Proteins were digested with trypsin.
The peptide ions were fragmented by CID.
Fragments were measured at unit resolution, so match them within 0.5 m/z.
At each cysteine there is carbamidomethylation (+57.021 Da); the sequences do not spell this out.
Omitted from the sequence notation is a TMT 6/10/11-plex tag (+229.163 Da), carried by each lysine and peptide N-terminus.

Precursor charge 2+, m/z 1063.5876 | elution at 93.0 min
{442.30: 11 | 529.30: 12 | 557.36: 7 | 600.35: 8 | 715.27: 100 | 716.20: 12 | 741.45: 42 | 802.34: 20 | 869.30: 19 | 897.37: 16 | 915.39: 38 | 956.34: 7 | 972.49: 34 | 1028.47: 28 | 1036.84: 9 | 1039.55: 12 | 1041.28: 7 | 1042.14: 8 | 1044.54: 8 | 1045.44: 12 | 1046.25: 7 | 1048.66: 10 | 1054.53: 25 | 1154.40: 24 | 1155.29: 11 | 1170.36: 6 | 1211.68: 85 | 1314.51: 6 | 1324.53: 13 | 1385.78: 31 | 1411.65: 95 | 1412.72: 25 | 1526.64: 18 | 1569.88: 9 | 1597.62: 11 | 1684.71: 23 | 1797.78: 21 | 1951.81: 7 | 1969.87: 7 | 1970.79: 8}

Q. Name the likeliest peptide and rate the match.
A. VLSADSLGPTSGAPSPAITR
Confidence in the match: 0.99

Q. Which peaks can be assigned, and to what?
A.
715.27: b5
1411.65: y15
1211.68: y13
741.45: y7
915.39: b7
972.49: b8
1385.78: b13
1412.72: y15 isotope
1054.53: precursor-H2O++
1154.40: y12
1684.71: y18
1797.78: y19
802.34: b6
869.30: y9
1526.64: y16
897.37: b7-H2O
1324.53: y14
529.30: b3
1039.55: y11-H2O
716.20: b5 isotope
442.30: b2
1597.62: y17
1155.29: y12 isotope
1569.88: b15
600.35: b4
1951.81: b19
557.36: y5
956.34: y10
1041.28: a9
1314.51: b12
1170.36: b10